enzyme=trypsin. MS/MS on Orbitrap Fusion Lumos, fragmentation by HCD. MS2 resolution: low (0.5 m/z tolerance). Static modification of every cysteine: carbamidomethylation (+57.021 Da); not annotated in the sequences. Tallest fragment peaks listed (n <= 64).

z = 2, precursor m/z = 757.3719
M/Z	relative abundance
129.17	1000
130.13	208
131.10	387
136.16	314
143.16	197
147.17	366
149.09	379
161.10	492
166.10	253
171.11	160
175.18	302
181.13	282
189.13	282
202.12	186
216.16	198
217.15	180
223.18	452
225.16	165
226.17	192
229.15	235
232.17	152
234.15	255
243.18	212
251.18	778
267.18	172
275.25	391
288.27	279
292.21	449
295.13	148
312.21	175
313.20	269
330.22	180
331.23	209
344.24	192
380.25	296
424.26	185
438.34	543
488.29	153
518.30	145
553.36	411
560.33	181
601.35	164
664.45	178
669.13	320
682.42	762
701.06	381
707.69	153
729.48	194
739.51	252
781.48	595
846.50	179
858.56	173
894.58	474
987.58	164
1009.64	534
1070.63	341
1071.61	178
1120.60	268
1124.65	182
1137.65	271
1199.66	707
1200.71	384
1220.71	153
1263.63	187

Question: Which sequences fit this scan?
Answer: LHEM[+15.9949]EEQLAELR
Est. probability: 0.99

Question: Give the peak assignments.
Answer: y1 at 175.18; a2 at 223.18; b2 at 251.18; y2 at 288.27; b3 at 380.25; y4 at 488.29; y5 at 601.35; y11^2 at 701.06; y6 at 729.48; y7 at 858.56; y8 at 987.58; y10 at 1263.63

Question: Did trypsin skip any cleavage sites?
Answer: None present.